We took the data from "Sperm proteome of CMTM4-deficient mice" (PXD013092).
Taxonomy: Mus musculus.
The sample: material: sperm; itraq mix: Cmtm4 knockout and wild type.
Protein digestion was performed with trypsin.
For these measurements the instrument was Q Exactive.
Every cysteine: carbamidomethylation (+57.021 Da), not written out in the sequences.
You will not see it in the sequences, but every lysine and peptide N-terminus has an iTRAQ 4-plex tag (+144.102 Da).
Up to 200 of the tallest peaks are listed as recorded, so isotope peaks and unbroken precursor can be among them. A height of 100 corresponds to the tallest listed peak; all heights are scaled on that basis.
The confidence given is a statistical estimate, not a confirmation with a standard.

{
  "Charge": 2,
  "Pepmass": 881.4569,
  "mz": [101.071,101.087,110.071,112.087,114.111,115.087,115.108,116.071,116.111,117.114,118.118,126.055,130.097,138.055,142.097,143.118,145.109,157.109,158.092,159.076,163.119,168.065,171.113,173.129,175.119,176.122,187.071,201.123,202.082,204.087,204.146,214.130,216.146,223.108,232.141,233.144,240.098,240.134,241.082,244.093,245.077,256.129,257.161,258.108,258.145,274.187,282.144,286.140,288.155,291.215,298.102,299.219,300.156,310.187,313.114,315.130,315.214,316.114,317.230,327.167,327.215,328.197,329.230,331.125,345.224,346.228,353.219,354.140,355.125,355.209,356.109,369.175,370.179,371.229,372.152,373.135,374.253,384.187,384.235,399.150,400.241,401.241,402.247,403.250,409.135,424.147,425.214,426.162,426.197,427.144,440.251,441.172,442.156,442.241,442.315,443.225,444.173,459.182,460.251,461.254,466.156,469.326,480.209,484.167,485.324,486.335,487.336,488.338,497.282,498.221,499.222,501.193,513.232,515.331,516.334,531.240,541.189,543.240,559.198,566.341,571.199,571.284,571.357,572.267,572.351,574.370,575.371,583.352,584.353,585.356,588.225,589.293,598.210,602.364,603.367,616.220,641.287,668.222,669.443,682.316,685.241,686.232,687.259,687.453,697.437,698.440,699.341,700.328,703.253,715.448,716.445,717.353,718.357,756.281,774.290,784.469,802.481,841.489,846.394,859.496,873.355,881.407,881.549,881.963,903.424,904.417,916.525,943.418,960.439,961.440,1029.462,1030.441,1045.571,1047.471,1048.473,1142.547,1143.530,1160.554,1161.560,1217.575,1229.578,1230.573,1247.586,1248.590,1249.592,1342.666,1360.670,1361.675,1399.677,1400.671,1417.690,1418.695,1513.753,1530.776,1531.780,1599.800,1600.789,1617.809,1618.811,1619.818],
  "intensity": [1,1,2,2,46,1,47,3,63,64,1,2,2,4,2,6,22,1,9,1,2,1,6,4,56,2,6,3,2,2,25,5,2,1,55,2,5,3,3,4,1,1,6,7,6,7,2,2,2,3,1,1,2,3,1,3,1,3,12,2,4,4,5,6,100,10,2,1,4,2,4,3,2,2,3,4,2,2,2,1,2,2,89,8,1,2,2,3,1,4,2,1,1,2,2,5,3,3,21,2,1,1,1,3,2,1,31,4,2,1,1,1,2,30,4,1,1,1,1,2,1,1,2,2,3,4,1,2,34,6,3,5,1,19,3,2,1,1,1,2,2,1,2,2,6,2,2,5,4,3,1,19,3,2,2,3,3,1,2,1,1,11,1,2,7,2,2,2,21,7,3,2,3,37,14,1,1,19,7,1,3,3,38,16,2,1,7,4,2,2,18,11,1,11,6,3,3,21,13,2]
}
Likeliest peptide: SLGLSLSGGEQEDAVR, probability 0.99
Modifications: only the fixed ones
Chemical formula: C70[13C]3H124N21[15N]O28
Calculated mass: 1760.9026 Da
Cleavages seen: 15 of 15
Protein match: N-acetyl-D-glucosamine kinase (Nagk, Q9QZ08)
Residues: 70-85
Taxon: Mus musculus
Observed mass: 1760.899 Da
Stretches of unproven order: none
Labelled peaks: 101.07 (imm(Q)); 112.09 (imm(R-NH3)); 114.11 (reporter ion); 115.11 (reporter ion); 116.11 (reporter ion); 117.11 (reporter ion); 118.12 (reporter ion M+1); 143.12 (internal LG-CO); 145.11 (intact tag); 157.11 (y1-H2O); 158.09 (y1-NH3); 159.08 (internal GE-CO); 171.11 (internal LG); 173.13 (internal LS-CO); 175.12 (y1); 176.12 (y1 M+1); 187.07 (internal GE); 201.12 (internal LS); 202.08 (internal SGG); 204.15 (a1); 232.14 (b1); 233.14 (b1 M+1); 240.10 (internal EQ-H2O); 240.13 (internal GLS-H2O); 244.09 (internal GGE); 245.08 (internal ED); 257.16 (y2-NH3); 258.11 (internal EQ); 258.15 (internal GLS); 274.19 (y2); 286.14 (internal DAV); 288.16 (internal SLS); 298.10 (internal EDA-H2O); 315.13 (internal GEQ); 316.11 (internal EDA); 317.23 (a2); 327.22 (b2-H2O); 328.20 (y3-NH3); 331.13 (internal SGGE); 345.22 (b2); 346.23 (b2 M+1); 355.13 (internal QED-H2O); 371.23 (internal LGLS); 372.15 (internal GGEQ); 373.14 (internal QED); 374.25 (a3); 384.24 (b3-H2O); 401.24 (internal LSLS); 402.25 (b3); 403.25 (b3 M+1); 442.24 (y4-H2O); 443.23 (y4-NH3); 444.17 (internal GEQE); 460.25 (y4); 461.25 (y4 M+1); 487.34 (a4); 488.34 (a4 M+1); 515.33 (b4); 516.33 (b4 M+1); 571.28 (y5-H2O); 572.27 (y5-NH3); 574.37 (a5); 575.37 (a5 M+1); 584.35 (b5-H2O); 585.36 (b5-H2O M+1); 589.29 (y5); 602.36 (b5); 603.37 (b5 M+1); 687.45 (a6); 697.44 (b6-H2O); 698.44 (b6-H2O M+1); 699.34 (y6-H2O); 700.33 (y6-NH3); 715.45 (b6); 716.45 (b6 M+1); 717.35 (y6); 718.36 (y6 M+1); 784.47 (b7-H2O); 802.48 (b7); 841.49 (b8-H2O); 846.39 (y7); 859.50 (b8); 903.42 (y8); 916.53 (b9); 943.42 (y9-NH3); 960.44 (y9); 961.44 (y9 M+1); 1029.46 (y10-H2O); 1030.44 (y10-NH3); 1045.57 (b10); 1047.47 (y10); 1048.47 (y10 M+1); 1142.55 (y11-H2O); 1143.53 (y11-NH3); 1160.55 (y11); 1161.56 (y11 M+1); 1229.58 (y12-H2O); 1230.57 (y12-H2O M+1); 1247.59 (y12); 1248.59 (y12 M+1); 1249.59 (y12 M+2); 1342.67 (y13-H2O); 1360.67 (y13); 1361.68 (y13 M+1); 1399.68 (b13-H2O); 1400.67 (b13-NH3); 1417.69 (b13); 1418.70 (b13 M+1); 1513.75 (y15-NH3); 1530.78 (y15); 1531.78 (y15 M+1)